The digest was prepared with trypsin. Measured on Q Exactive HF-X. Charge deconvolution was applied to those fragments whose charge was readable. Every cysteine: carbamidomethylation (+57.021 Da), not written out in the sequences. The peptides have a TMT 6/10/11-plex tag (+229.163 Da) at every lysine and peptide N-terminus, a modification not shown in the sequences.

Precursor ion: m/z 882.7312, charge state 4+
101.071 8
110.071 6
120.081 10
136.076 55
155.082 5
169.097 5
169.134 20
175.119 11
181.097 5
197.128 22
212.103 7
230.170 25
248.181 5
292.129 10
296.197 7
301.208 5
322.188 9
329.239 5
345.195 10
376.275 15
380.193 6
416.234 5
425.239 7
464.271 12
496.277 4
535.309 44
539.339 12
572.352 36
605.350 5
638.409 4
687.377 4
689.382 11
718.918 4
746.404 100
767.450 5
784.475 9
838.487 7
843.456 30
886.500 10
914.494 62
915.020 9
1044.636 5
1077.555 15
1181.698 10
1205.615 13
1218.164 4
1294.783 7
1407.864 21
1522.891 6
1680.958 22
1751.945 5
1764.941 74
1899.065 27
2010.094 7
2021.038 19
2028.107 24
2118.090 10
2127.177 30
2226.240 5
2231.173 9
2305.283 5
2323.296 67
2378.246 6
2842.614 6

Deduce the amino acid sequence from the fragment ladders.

Given a precursor m/z of 882.7312 and a charge of 4+, the neutral mass equals 3526.896 Da.

y ladder, starting at 19.018 for water plus a proton, read from the C-terminus:
y1 175.119: +156.101 = R
y ion 572.352: +397.233 = an unassigned stretch
y ion 687.377: +115.025 = D
y ion 1044.636: +357.259 = K(+229.16)
y ion 1181.698: +137.062 = H
y ion 1294.783: +113.085 = L/I
y ion 1407.864: +113.081 = L/I
y ion 1522.891: +115.027 = D
y ion 1680.958: +158.067 = possibly A + S, or G + T
y ion 1899.065: +218.107 = possibly A + F
y ion 2028.107: +129.042 = E
y ion 2127.177: +99.070 = V
y ion 2226.240: +99.063 = V
y ion 2323.296: +97.056 = P
The whole peptide (MH+) lies 1204.61 above the last y ion, matching an unassigned stretch

b fragments, read from the N-terminus, starting with one proton (1.007):
b1 301.208: +300.201 = A with the terminal +229.16
b2 464.271: +163.063 = Y
b3 535.309: +71.038 = A
b5 689.382: +154.073 = possibly G + P
b6 746.404: +57.022 = G
b7 843.456: +97.052 = P
b8 914.494: +71.038 = A
b9 1077.555: +163.061 = Y
b10 1205.615: +128.060 = Q

Partial sequence: AYA(154.073 Da)GPAYQPVVE(218.107 Da)(158.067 Da)DLLHKD(397.233 Da)R. L stands for leucine or isoleucine, which have the same mass.

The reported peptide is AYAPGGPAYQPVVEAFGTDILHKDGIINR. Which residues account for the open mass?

PG weighs 154.074, for the gap of 154.073.
AF weighs 218.106, for the gap of 218.107.
GT weighs 158.069, for the gap of 158.067.
GIIN weighs 397.233, for the gap of 397.233.
Calculated mass 3526.898 Da; observed 3526.896 Da.

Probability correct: 99%
Fragment assignments: y1+ +R at 175.12, y5+ at 572.35, y6+ +D at 687.38, y7+ +K at 1044.64, y8+ +H at 1181.70, y9+ +L at 1294.78, y10+ +I at 1407.86, y11+ +D at 1522.89, y13+ +GT at 1680.96, y15+ +AF at 1899.07, y16+ +E at 2028.11, y17+ +V at 2127.18, y18+ +V at 2226.24, y19+ +P at 2323.30, b1+ +A at 301.21, b2+ +Y at 464.27, b3+ +A at 535.31, b5+ +PG at 689.38, b6+ +G at 746.40, b7+ +P at 843.46, b8+ +A at 914.49, b9+ +Y at 1077.56, b10+ +Q at 1205.62, y16-H2O+ at 2010.09, y19-H2O+ at 2305.28, a8+ at 886.50, internal PG at 155.08, internal AP at 169.10, internal PV-CO at 169.13, internal PV at 197.13, internal PGG at 212.10, internal YQ at 292.13, internal PVV at 296.20, internal PGGPA at 380.19, internal PVVE at 425.24, internal PVVEA at 496.28, Imm-Q at 101.07, Imm-H at 110.07, Imm-F at 120.08, Imm-Y at 136.08, cleaved tag at 230.17